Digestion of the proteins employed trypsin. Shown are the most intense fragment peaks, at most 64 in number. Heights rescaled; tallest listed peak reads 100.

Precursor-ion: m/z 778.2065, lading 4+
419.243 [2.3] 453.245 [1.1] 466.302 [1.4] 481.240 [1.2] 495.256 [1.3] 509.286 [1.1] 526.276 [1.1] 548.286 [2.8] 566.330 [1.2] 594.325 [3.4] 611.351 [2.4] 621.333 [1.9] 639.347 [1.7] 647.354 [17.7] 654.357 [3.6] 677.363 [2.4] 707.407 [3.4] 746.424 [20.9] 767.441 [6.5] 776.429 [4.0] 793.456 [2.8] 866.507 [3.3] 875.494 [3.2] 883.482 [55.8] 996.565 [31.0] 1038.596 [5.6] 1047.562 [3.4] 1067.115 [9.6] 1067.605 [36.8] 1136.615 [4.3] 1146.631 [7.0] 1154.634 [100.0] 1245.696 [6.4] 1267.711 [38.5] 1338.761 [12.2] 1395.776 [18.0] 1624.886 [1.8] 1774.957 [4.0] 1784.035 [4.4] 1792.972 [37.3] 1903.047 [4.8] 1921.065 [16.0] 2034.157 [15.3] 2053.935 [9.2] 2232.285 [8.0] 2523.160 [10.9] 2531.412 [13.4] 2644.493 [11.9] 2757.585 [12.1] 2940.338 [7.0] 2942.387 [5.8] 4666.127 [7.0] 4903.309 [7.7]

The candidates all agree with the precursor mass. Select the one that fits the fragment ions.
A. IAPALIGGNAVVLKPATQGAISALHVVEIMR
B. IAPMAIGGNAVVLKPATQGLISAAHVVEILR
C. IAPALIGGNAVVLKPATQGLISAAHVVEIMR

Pick A, IAPALIGGNAVVLKPATQGAISALHVVEIMR.

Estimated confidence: confident, 99%
Annotated peaks: 419.243 = y3+ | 466.302 = b5+ | 548.286 = y4+ | 647.354 = y5+ | 746.424 = y6+ | 883.482 = y7+ | 996.565 = y8+ | 1067.115 = y20++ | 1067.605 = y9+ | 1136.615 = y10-H2O+ | 1154.634 = y10+ | 1267.711 = y11+ | 1338.761 = y12+ | 1395.776 = y13+ | 1624.886 = y15+ | 1774.957 = y17-H2O+ | 1792.972 = y17+ | 1903.047 = y18-H2O+ | 1921.065 = y18+ | 2034.157 = y19+ | 2232.285 = y21+ | 2531.412 = y25+ | 2644.493 = y26+ | 2757.585 = y27+